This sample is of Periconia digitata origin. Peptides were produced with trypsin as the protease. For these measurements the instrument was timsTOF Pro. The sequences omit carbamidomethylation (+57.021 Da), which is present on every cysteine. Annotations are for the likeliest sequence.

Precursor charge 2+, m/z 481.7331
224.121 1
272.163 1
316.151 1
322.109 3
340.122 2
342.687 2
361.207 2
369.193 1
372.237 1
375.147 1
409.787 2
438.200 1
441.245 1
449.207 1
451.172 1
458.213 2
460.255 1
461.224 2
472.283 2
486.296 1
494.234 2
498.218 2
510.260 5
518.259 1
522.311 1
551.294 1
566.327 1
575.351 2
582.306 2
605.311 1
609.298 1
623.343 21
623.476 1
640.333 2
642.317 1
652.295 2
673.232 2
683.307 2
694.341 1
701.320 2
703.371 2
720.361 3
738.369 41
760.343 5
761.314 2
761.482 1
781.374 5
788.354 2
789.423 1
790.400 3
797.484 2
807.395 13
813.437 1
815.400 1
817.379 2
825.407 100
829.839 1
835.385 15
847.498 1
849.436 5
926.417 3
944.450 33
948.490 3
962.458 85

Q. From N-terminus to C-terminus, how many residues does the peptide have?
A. Peptide length = 8 residues.

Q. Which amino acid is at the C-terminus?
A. That is arginine (R).

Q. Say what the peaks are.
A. 510.260 y4, 623.343 y5 +I, 738.369 y6 +D, 825.407 y7 +S, 340.122 b3 +HSD, 701.320 b6 +IFT, 788.354 b7 +S, 720.361 y6-H2O, 807.395 y7-H2O, 322.109 b3-H2O, 683.307 b6-H2O, 962.458 precursor

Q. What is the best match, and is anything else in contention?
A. HSDIFTSR
Assignment confidence: high, 99%
Could also be: nothing close

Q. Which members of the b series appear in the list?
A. b3, b6 and b7.